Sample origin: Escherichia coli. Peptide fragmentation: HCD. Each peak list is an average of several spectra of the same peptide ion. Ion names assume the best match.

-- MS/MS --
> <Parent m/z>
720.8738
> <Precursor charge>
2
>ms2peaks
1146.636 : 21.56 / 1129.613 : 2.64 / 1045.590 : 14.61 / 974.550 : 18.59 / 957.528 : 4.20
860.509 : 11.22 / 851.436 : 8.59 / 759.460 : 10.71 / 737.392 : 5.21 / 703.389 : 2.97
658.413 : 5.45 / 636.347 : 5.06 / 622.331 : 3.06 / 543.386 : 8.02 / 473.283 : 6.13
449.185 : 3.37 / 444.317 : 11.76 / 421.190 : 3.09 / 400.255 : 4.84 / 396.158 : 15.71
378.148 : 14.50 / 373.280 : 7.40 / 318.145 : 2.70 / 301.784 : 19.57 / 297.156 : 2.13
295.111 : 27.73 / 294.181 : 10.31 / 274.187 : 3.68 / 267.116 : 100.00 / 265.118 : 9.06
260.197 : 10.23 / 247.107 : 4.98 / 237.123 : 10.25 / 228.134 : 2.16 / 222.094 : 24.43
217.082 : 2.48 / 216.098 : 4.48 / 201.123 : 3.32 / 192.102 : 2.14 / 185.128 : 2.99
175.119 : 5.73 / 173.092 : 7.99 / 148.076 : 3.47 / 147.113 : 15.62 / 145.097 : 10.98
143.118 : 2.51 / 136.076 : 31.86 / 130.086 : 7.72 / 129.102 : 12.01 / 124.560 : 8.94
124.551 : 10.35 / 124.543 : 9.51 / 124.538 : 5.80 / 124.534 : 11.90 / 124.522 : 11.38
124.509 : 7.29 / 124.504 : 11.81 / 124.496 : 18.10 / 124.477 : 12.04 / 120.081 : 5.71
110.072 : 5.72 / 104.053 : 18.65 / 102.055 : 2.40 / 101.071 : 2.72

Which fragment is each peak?
y1 +K 147.113, y2 +L 260.197, y3 +L 373.280, y4 +A 444.317, y5 +V 543.386, y6 +D 658.413, y7 +T 759.460, y8 +T 860.509, y9 +N 974.550, y10 +A 1045.590, y11 +T 1146.636, b2 +MY 295.111, b3 +T 396.158, y1-H2O 129.102, y1-NH3 130.086, y9-NH3 957.528, y11-NH3 1129.613, b3-H2O 378.148, b4-H2O 449.185, a2 267.116, internal TA-CO 145.097, internal TA 173.092, internal AL 185.128, internal NT 216.098, internal TD 217.082, internal YT-CO 237.123, internal YT-H2O 247.107, internal YT 265.118, imm(M) 104.053, imm(Y) 136.076

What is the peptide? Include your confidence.
MYTANTTDVALLK (prob. 0.99)

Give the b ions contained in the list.
b2 and b3.

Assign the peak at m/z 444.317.
For m/z 444.317, the assignment is y4: the last 4 residues (ALLK), charge 1+.

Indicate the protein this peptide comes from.
Endolytic murein transglycosylase (mltG, P28306), residues 167 to 179.

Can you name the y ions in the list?
y1, y2, y3, y4, y5, y6, y7, y8, y9, y10 and y11.